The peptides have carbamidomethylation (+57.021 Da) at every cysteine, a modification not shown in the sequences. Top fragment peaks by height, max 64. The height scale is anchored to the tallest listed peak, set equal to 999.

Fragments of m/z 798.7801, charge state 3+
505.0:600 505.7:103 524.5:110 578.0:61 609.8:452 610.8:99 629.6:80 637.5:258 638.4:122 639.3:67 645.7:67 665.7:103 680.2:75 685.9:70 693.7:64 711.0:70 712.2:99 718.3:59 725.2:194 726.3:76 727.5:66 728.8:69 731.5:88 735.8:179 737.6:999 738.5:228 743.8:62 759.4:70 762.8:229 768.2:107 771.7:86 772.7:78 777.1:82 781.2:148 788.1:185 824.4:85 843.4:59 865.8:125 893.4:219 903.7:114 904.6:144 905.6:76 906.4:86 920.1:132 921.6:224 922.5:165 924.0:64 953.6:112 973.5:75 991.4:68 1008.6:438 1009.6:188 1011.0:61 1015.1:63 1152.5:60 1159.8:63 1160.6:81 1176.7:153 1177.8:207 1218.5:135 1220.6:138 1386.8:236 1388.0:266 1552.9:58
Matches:
1. LIVLNGPLTPSAPLPSVFQQM[+15.9949]R (90%)
Mass error: +1.8 ppm; Intensity explained: 53%; Backbone bonds with an ion: 8 of 21; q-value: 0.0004; Neutral mass: 2393.318 Da; Residues the ladder does not order: L1-L8, P10-S11, P15-S16, F18-R22
Fragment assignments:
505.0 600 y8^2+
505.7 103 ?
524.5 110 ?
578.0 61 ?
609.8 452 y10^2+
610.8 99 ?
629.6 80 ?
637.5 258 b13^2+
638.4 122 ?
639.3 67 ?
645.7 67 y11^2+
665.7 103 ?
680.2 75 ?
685.9 70 ?
693.7 64 ?
711.0 70 ?
712.2 99 ?
718.3 59 ?
725.2 194 y5
726.3 76 y5 M+1
727.5 66 ?
728.8 69 ?
731.5 88 ?
735.8 179 ?
737.6 999 y13^2+
738.5 228 ?
743.8 62 ?
759.4 70 ?
762.8 229 ?
768.2 107 ?
771.7 86 ?
772.7 78 ?
777.1 82 b16-H2O^2+
781.2 148 ?
788.1 185 y14^2+
824.4 85 y6
843.4 59 ?
865.8 125 ?
893.4 219 y7-H2O or y16^2+
903.7 114 ?
904.6 144 b9-NH3
905.6 76 b9-NH3 M+1
906.4 86 ?
920.1 132 ?
921.6 224 b9 or y17^2+
922.5 165 ?
924.0 64 ?
953.6 112 ?
973.5 75 ?
991.4 68 y8-NH3
1008.6 438 y8
1009.6 188 y8 M+1
1011.0 61 ?
1015.1 63 ?
1152.5 60 ?
1159.8 63 ?
1160.6 81 ?
1176.7 153 b12
1177.8 207 ?
1218.5 135 y10
1220.6 138 ?
1386.8 236 b14
1388.0 266 ?
1552.9 58 b16-H2O

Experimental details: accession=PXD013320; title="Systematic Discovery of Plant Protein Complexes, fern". Organism(s): Ceratopteris richardii. Conditions of this sample: run type: fraction series; material: frond extract; extract: native extract, size exclusion chromatography. Proteins were cut into peptides with trypsin. The spectra were recorded on Orbitrap Fusion. Expect fragment mass errors of up to 0.5 m/z.